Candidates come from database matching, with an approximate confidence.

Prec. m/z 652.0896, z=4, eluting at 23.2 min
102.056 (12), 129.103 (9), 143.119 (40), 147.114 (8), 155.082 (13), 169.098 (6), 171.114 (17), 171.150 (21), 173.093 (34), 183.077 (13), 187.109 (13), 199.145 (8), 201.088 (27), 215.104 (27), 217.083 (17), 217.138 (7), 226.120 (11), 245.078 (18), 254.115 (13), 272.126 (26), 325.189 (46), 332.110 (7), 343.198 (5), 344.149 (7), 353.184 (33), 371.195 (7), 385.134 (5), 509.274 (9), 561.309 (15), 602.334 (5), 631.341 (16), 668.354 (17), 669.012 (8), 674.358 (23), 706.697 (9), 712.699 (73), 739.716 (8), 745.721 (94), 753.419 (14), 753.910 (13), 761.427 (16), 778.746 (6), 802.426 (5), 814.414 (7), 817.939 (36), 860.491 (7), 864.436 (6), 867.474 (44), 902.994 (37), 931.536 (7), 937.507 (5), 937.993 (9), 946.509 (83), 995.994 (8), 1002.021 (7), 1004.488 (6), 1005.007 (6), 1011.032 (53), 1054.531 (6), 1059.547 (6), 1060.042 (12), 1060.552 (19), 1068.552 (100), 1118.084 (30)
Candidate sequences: {"EAAVVDESAVEAELKRRQDQYAK": "very strong, 99%"}
PTMs: none
Elemental formula: C110H181N33O40
Bonds covered: 12 of 22
Protein: Trigger factor (tig, A0A8S0Y1G2)
Order not fixed by the main ion series: E1-A2, A12-D19, Q20-A22
Identified fragments:
m/z 102.056: a(1)
m/z 129.103: y(1)-H2O
m/z 143.119: internal AV-CO
m/z 147.114: y(1)
m/z 171.114: internal AV
m/z 171.150: internal VV-CO
m/z 173.093: a(2)
m/z 183.077: b(2)-H2O
m/z 187.109: internal VD-CO
m/z 199.145: internal VV
m/z 201.088: b(2)
m/z 215.104: internal VD
m/z 217.083: internal ES
m/z 245.078: internal DE
m/z 254.115: b(3)-H2O
m/z 272.126: b(3)
m/z 332.110: internal DES
m/z 343.198: a(4)
m/z 344.149: internal VDE
m/z 353.184: b(4)-H2O
m/z 371.195: b(4)
m/z 509.274: y(4)
m/z 602.334: y(15)+++
m/z 631.341: y(16)+++
m/z 674.358: y(17)+++
m/z 712.699: y(18)+++
m/z 745.721: y(19)+++
m/z 753.419: y(12)++
m/z 778.746: y(20)+++
m/z 802.426: y(21)+++
m/z 817.939: y(13)++
m/z 867.474: y(14)++
m/z 902.994: y(15)++
m/z 937.507: y(16)-H2O++
m/z 937.993: y(16)-NH3++
m/z 946.509: y(16)++
m/z 1002.021: y(17)-H2O++
m/z 1011.032: y(17)++
m/z 1059.547: y(18)-H2O++
m/z 1060.042: y(18)-NH3++
m/z 1060.552: y(18)-NH3++ iso1
m/z 1068.552: y(18)++
m/z 1118.084: y(19)++

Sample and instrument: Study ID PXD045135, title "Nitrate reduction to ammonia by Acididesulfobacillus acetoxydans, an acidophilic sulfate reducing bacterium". The sample under study is from Acididesulfobacillus acetoxydans. The sample: strain: DSM 29876; material: cells; medium: anoxic basal medium with glycerol and yeast extract; time: mid-exponential phase; treatment: sulfate as electron acceptor (20 mM sulfate). Proteins were subjected to digestion with trypsin. Instrument used: Orbitrap Exploris 480. Fragmentation used: HCD.